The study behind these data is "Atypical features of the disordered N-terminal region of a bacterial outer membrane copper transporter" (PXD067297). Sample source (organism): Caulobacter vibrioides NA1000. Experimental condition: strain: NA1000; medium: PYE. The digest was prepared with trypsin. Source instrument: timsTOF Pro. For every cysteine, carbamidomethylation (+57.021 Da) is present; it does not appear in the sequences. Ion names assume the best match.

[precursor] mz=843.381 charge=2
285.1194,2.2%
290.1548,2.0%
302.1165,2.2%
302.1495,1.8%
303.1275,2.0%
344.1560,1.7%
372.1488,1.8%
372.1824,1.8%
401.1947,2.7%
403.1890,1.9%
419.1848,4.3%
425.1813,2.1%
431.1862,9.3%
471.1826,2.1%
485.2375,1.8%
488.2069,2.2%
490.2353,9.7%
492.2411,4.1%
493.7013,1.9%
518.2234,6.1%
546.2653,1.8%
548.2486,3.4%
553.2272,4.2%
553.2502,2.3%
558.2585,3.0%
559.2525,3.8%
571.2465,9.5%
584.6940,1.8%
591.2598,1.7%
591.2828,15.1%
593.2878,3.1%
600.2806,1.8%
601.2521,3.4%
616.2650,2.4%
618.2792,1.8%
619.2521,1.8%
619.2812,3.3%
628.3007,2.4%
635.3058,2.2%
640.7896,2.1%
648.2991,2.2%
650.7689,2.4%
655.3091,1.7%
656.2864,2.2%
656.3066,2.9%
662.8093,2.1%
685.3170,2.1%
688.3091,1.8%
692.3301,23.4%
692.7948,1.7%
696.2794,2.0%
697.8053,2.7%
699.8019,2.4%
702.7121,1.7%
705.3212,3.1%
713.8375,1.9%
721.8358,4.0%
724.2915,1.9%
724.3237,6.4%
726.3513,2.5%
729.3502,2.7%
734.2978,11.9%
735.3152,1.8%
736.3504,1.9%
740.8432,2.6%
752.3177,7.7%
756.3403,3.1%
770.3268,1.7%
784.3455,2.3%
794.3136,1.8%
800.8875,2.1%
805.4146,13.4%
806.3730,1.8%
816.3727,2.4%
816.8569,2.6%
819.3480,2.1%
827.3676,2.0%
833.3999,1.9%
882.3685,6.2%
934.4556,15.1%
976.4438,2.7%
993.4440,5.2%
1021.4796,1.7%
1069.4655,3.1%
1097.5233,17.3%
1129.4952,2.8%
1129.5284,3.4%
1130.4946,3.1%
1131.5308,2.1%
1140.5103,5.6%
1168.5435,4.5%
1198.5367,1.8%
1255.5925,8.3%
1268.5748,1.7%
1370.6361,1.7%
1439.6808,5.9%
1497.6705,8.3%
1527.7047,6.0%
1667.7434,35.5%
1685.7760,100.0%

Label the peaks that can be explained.
490.2353 -> y4; 591.2828 -> y5; 692.3301 -> y6; 805.4146 -> y7; 934.4556 -> y8; 1097.5233 -> y9; 1168.5435 -> y10; 1255.5925 -> y11; 628.3007 -> y11++; 1527.7047 -> y14; 303.1275 -> b4; 431.1862 -> b5; 518.2234 -> b6; 752.3177 -> b8; 285.1194 -> b4-H2O; 571.2465 -> b7-H2O; 734.2978 -> b8-H2O; 976.4438 -> b10-H2O; 403.1890 -> a5; 724.3237 -> a8; 1685.7760 -> precursor; 344.1560 -> int ASGQ

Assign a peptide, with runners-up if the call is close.
1) SASGQSAYELTTSNNR (prob. 90%)

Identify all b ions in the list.
b4, b5, b6 and b8.

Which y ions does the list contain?
y4, y5, y6, y7, y8, y9, y10, y11 and y14.

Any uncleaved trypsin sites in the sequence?
No missed cleavages.